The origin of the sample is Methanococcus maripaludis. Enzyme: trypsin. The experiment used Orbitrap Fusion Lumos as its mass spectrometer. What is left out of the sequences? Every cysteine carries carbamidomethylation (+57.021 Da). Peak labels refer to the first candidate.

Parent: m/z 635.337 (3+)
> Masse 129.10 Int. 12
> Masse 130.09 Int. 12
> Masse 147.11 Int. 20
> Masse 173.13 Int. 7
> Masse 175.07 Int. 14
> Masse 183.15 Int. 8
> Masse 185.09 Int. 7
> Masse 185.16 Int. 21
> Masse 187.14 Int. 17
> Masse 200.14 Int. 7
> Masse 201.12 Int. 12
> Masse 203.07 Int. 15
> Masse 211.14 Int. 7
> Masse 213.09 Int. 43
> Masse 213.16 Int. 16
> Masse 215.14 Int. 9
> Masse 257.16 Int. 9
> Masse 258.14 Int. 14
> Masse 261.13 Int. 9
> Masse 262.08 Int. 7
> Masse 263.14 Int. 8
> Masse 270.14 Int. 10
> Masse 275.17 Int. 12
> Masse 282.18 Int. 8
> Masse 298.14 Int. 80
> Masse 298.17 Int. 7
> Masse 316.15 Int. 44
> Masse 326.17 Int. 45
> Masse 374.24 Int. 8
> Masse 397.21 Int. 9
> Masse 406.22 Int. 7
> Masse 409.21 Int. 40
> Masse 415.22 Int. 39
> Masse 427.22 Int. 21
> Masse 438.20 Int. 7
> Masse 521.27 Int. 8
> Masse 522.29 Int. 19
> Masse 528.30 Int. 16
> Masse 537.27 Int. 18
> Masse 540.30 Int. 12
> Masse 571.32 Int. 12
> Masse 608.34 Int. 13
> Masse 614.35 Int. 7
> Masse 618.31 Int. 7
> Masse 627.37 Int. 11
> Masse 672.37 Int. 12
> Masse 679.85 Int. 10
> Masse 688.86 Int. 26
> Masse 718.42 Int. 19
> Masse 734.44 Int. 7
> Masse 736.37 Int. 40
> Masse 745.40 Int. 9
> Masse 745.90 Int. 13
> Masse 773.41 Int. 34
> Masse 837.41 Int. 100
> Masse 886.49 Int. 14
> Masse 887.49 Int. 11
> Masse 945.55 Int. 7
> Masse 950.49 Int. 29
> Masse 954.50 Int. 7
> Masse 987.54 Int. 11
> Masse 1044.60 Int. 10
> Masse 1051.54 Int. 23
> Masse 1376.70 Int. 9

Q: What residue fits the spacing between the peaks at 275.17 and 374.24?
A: The gap is 99.07, which matches valine (V), residue mass 99.07.

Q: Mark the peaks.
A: y1 +K = 147.11, y2 +Q = 275.17, y3 +V = 374.24, y4 +M(ox) = 521.27, y6 +TN = 736.37, y7 +T = 837.41, y8 +I = 950.49, y9 +T = 1051.54, y12 +PDL = 1376.70, y12(2+) = 688.86, y13(2+) +L = 745.40, b2 +DS = 203.07, b3 +I = 316.15, b4 +V = 415.22, b5 +L = 528.30, y1-18 = 129.10, y1-17 = 130.09, y2-18 = 257.16, y2-17 = 258.14, y5-64 = 571.32, y6-64 = 672.37, y7-64 = 773.41, y8-64 = 886.49, y9-64 = 987.54, y12-18(2+) = 679.85, b3-18 = 298.14, b4-18 = 397.21, a2 = 175.07, internal-SI-28 = 173.13, internal-LP-28 = 183.15, internal-PD-28 = 185.09, internal-IV-28 = 185.16, internal-LT-28 = 187.14, internal-SI = 201.12, internal-LP = 211.14, internal-PD = 213.09, internal-IV = 213.16, internal-LT = 215.14, internal-NM(ox) = 262.08, internal-LPD = 326.17, internal-PDLT = 427.22, internal-PDLTI = 540.30, y13(2+) M+1 = 745.90

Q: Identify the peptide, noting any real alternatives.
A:
#1 DSIVLPDLTITTNM(ox)VQK: 0.99

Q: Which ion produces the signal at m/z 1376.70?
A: Ion: y12. m/z: 1376.70. Corresponds to the last 12 residues (PDLTITTNMVQK), charge 1+.